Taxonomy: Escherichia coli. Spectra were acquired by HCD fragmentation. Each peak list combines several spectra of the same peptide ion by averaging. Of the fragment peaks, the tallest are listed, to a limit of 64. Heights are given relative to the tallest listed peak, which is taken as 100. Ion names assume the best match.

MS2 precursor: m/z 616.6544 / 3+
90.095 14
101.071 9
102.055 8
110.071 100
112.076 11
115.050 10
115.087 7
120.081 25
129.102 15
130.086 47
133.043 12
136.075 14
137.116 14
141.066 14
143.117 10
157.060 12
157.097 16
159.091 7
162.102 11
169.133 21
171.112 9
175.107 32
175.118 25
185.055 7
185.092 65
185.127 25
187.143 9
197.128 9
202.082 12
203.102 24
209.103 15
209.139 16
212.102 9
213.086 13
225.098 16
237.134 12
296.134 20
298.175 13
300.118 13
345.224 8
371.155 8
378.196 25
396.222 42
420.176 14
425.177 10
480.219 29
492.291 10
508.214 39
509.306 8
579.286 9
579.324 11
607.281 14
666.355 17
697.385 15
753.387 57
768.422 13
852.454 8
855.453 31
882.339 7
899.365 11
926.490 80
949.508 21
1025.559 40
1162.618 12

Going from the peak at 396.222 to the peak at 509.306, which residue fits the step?
The separation is 113.084, consistent with leucine or isoleucine (L/I) at residue mass 113.084.

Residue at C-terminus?
R = arginine.

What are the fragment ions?
Imm-H 110.071
internal-VA-28 143.117
internal-VA 171.112
a2 175.107
b2-18 185.092
y1 185.127
b2 203.102
internal-AH 209.103
internal-HV-28 209.139
internal-PN 212.102
internal-PD 213.086
internal-HV 237.134
internal-SAH 296.134
b3-18 298.175
internal-PDS 300.118
internal-PDSA 371.155
y3 396.222
internal-PDSAH 508.214
y4 509.306
internal-PDSAHV 607.281
y6 697.385
y7 768.422
y8 855.453
y9 926.490
y10 1025.559
y11 1162.618

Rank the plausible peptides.
- TTLPDSAHVASASTIPNR(+10.01): confident, 99%

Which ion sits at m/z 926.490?
m/z 926.490 = y9; the last 9 residues (ASASTIPNR), charge 1+.

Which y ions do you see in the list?
y1, y3, y4, y6, y7, y8, y9, y10 and y11.

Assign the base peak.
What appears at m/z 110.071 is Imm-H, namely the immonium ion of histidine.